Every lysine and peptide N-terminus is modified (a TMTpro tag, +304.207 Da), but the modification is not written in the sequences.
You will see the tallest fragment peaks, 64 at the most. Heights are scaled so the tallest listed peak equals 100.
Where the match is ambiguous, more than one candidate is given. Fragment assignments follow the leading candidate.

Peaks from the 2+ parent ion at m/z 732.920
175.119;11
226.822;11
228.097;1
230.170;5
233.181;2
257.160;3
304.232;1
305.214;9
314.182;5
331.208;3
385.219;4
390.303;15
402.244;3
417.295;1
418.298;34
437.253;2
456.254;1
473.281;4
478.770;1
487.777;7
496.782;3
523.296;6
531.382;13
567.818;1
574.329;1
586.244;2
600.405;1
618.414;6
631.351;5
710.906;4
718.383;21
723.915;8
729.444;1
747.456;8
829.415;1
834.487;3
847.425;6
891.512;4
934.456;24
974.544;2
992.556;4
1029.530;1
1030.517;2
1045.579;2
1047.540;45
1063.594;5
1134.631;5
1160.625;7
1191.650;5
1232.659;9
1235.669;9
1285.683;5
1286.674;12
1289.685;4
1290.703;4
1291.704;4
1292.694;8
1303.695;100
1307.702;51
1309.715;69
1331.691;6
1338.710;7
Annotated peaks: y1 +R (175.119), y3 +GV (331.208), y4 +A (402.244), y5 +A (473.281), y6 +T (574.329), y7 +G (631.351), y8 +S (718.383), y9 +E (847.425), y10 +S (934.456), y11 +I (1047.540), b1 +I (418.298), b2 +I (531.382), b3 +S (618.414), b4 +E (747.456), b5 +S (834.487), b6 +G (891.512), b7 +T (992.556), b8 +A (1063.594), b9 +A (1134.631), b10 +G (1191.650), y2-NH3 (257.160), y3-NH3 (314.182), y4-NH3 (385.219), y5-NH3 (456.254), y9-H2O (829.415), y11-H2O (1029.530), y11-NH3 (1030.517), b3-H2O (600.405), b4-H2O (729.444), b7-H2O (974.544), b8-H2O (1045.579), a1 (390.303), p-H2O++ (723.915), cleaved tag (305.214)
Best candidate: IISESGTAAGVR
Conf.: near certain
Mods: only the fixed ones
Theoretical neutral mass: 1463.8268 Da
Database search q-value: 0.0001
Precursor neutral mass: 1463.825 Da
Order not fixed by the main ion series: none

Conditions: Proteins were cut into peptides with trypsin. Spectrometer: Orbitrap Fusion Lumos.